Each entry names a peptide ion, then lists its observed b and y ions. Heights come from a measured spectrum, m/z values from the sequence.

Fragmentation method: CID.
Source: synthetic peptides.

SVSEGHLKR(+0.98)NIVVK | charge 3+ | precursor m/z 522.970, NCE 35
    (187.108,40) b2
    (485.824,10) y8(2+)
    (582.864,40) y10(2+)
    (647.385,30) y11(2+)
    (690.902,999) y12(2+)

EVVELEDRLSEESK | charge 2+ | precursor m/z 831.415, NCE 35
    (234.145,50) y2
    (328.187,60) b3
    (363.187,110) y3
    (424.727,20) y7(2+)
    (457.229,90) b4
    (482.241,30) y8(2+)
    (492.230,100) y4
    (542.288,50) b9(2+)
    (570.313,70) b5
    (579.262,230) y5
    (585.804,70) b10(2+)
    (603.304,200) y10(2+)
    (650.325,30) b11(2+)
    (667.825,230) y11(2+)
    (692.346,130) y6
    (699.356,90) b6
    (714.846,30) b12(2+)
    (717.360,729) y12(2+)
    (758.362,20) b13(2+)
    (766.894,280) y13(2+)
    (814.383,260) b7
    (848.447,999) y7
    (963.474,350) y8
    (970.484,190) b8
    (1083.568,320) b9
    (1092.517,400) y9
    (1170.600,260) b10
    (1205.601,400) y10
    (1299.643,559) b11
    (1334.643,240) y11
    (1428.685,949) b12
    (1433.712,140) y12
    (1515.717,300) b13
    (1532.780,10) y13

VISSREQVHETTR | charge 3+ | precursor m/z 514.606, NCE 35
    (213.160,40) b2
    (322.162,80) y5(2+)
    (371.696,10) y6(2+)
    (377.214,30) y3
    (435.725,20) y7(2+)
    (500.246,50) y8(2+)
    (506.257,100) y4
    (583.302,40) b10(2+)
    (621.813,60) y10(2+)
    (643.316,70) y5
    (665.329,999) y11(2+)
    (672.367,10) b6
    (684.349,10) b12(2+)
    (721.871,120) y12(2+)
    (800.426,20) b7
    (899.495,50) b8

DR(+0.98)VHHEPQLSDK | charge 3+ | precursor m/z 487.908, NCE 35
    (147.113,50) y1
    (231.632,10) y4(2+)
    (255.127,130) b4(2+)
    (262.140,20) y2
    (273.119,110) b2
    (323.656,40) b5(2+)
    (344.187,739) y6(2+)
    (349.172,90) y3
    (372.188,70) b3
    (388.178,370) b6(2+)
    (408.709,10) y7(2+)
    (436.704,30) b7(2+)
    (462.256,310) y4
    (477.238,420) y8(2+)
    (500.733,90) b8(2+)
    (509.247,50) b4
    (545.767,400) y9(2+)
    (557.275,70) b9(2+)
    (590.314,40) y5
    (595.302,999) y10(2+)
    (600.791,60) b10(2+)
    (646.306,100) b5
    (658.305,519) b11(2+)
    (687.367,509) y6
    (775.348,150) b6
    (816.410,60) y7
    (953.469,110) y8

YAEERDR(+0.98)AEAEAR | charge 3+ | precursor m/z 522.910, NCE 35
    (175.119,10) y1
    (235.108,160) b2
    (246.156,90) y2
    (288.143,10) y5(2+)
    (323.661,30) y6(2+)
    (364.150,40) b3
    (375.199,60) y3
    (446.236,190) y4
    (459.717,10) y8(2+)
    (461.207,80) b7(2+)
    (493.193,50) b4
    (496.725,70) b8(2+)
    (537.768,40) y9(2+)
    (561.247,40) b9(2+)
    (575.278,180) y5
    (596.765,30) b10(2+)
    (602.289,120) y10(2+)
    (646.315,150) y6
    (649.294,30) b5
    (661.286,40) b11(2+)
    (666.811,999) y11(2+)
    (702.329,210) y12(2+)
    (764.321,10) b6
    (921.406,10) b7
    (992.443,10) b8

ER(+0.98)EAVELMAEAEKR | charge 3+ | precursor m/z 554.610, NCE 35
    (252.150,100) y4(2+)
    (303.214,40) y2
    (352.190,20) y6(2+)
    (417.711,90) y7(2+)
    (474.253,130) y8(2+)
    (538.774,999) y9(2+)
    (588.308,689) y10(2+)
    (623.827,649) y11(2+)
    (680.308,40) b12(2+)
    (688.348,749) y12(2+)

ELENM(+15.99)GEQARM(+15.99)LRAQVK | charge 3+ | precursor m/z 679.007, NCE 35
    (243.134,40) b2
    (246.181,10) y2
    (372.177,20) b3
    (431.252,10) y7(2+)
    (445.277,10) y4
    (486.219,20) b4
    (544.821,90) y9(2+)
    (587.761,20) b10(2+)
    (601.378,30) y5
    (608.851,200) y10(2+)
    (633.255,40) b5
    (661.279,110) b11(2+)
    (673.372,400) y11(2+)
    (701.883,579) y12(2+)
    (714.462,10) y6
    (775.401,280) y13(2+)
    (819.319,10) b7
    (832.422,749) y14(2+)
    (861.497,20) y7
    (895.420,90) b15(2+)
    (896.943,999) y15(2+)
    (944.954,390) b16(2+)
    (947.378,10) b8
    (953.485,50) y16(2+)

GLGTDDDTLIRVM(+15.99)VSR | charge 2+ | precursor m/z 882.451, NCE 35
    (262.151,10) y2
    (361.219,40) y3
    (444.209,80) b5
    (495.300,20) y8(2+)
    (508.255,30) y4
    (545.824,999) y9(2+)
    (559.236,30) b6
    (603.337,899) y10(2+)
    (607.323,80) y5
    (628.828,909) b12(2+)
    (660.851,879) y11(2+)
    (674.263,90) b7
    (702.345,20) b13(2+)
    (718.364,60) y12(2+)
    (763.424,30) y6
    (768.888,30) y13(2+)
    (775.310,20) b8
    (795.396,90) b15(2+)
    (797.399,230) y14(2+)
    (853.941,70) y15(2+)
    (888.395,20) b9
    (989.592,10) y8
    (1001.479,30) b10
    (1090.640,110) y9
    (1157.580,100) b11
    (1205.667,20) y10
    (1256.648,60) b12
    (1403.683,20) b13
    (1502.752,20) b14
    (1589.784,50) b15